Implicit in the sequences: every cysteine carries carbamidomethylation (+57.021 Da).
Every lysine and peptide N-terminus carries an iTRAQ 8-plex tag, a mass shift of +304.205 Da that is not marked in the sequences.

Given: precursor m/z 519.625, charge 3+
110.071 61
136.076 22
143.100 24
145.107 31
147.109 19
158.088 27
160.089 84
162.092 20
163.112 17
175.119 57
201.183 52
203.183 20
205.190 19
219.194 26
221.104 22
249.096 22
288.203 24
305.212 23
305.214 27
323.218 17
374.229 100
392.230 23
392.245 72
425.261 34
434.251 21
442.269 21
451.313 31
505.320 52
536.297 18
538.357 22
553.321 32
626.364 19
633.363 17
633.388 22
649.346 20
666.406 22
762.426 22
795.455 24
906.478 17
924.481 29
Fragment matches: {"y1 +R": 175.12, "y2 +L": 288.20, "y3 +H": 425.26, "y4 +Q": 553.32, "y5 +L": 666.41, "y6 +E": 795.46, "b1 +S": 392.25, "b3 +IQ": 633.39, "b4 +E": 762.43, "y4-NH3": 536.30, "y7-H2O": 906.48, "H immonium": 110.07, "tag ion": 305.21}
Rank 1: SIQEELQHLR 99%
PTMs: only the fixed ones
Molecular formula: C60[13C]7H113N20[15N]O21
Theoretical neutral mass: 1555.8625 Da
Matched intensity: 35%
Measured neutral mass: 1555.853 Da

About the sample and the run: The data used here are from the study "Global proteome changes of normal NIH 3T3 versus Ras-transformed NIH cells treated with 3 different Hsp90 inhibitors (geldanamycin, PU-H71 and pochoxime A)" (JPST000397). The material is from Mus musculus. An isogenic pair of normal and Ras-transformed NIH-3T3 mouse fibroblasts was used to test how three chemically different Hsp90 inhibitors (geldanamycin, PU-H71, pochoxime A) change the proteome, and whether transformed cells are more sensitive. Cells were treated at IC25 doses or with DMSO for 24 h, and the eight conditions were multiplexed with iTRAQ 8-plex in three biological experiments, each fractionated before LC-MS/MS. The sample: material: cultured fibroblast cells; time: 24 h treatment; medium: DMEM with 10% fetal bovine serum; mixed in run: normal NIH-3T3 and Ras-transformed NIH-3T3 cells treated with vehicle (DMSO), geldanamycin, PU-H71 or pochoxime A. The digest was prepared with trypsin. Run on TripleTOF 5600.